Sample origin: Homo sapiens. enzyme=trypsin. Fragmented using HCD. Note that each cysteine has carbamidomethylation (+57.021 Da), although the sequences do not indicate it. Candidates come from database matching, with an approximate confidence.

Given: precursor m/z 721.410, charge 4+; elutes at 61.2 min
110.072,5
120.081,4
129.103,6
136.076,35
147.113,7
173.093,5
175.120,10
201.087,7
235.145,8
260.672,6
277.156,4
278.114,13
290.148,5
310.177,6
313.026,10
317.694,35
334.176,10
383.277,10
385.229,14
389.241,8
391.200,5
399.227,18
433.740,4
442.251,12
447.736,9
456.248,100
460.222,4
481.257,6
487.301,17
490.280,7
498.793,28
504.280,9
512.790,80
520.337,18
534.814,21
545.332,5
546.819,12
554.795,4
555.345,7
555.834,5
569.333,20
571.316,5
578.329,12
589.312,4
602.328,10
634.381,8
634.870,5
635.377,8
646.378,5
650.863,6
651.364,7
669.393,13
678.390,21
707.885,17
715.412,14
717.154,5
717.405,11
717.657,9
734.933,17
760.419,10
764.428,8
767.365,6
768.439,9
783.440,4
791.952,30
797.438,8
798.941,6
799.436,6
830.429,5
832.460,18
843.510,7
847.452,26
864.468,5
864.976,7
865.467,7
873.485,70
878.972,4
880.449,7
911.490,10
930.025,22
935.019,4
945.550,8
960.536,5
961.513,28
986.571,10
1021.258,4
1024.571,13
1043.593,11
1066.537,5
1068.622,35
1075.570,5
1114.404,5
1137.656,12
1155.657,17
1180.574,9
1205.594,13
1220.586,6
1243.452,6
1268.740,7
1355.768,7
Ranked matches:
#1 RLIHNYNLIYNLSLSPQKIDQALR, probability 0.99
Modifications: none; Bonds covered: 18 of 23; Taxon: Homo sapiens; Neutral mass: 2881.611 Da; Order not shown by the fragments: R1-I3, P16-Q17, Q21-L23
Interpreted peaks:
175.12,y1
487.30,y4
602.33,y5
715.41,y6
843.51,y7
1068.62,y9
534.81,y9 2+
1155.66,y10
578.33,y10 2+
1268.74,y11
634.87,y11 2+
1355.77,y12
678.39,y12 2+
734.93,y13 2+
791.95,y14 2+
873.49,y15 2+
930.03,y16 2+
986.57,y17 2+
1043.59,y18 2+
383.28,b3
520.34,b4
260.67,b4 2+
634.38,b5
317.69,b5 2+
797.44,b6
399.23,b6 2+
911.49,b7
456.25,b7 2+
1024.57,b8
512.79,b8 2+
1137.66,b9
569.33,b9 2+
650.86,b10 2+
707.89,b11 2+
764.43,b12 2+
799.44,b20 3+
783.44,y14-NH3 2+
864.98,y15-NH3 2+
447.74,b7-NH3 2+
504.28,b8-NH3 2+
798.94,b13-H2O 2+
717.15,prec-NH3 4+
277.16,int(IY)
278.11,int(NY)
391.20,int(YNL)
110.07,imm H
136.08,imm Y
635.38,y11 2+ M+1
651.36,b10 2+ M+1
717.41,prec-NH3 4+ M+1
717.66,prec-NH3 4+ M+2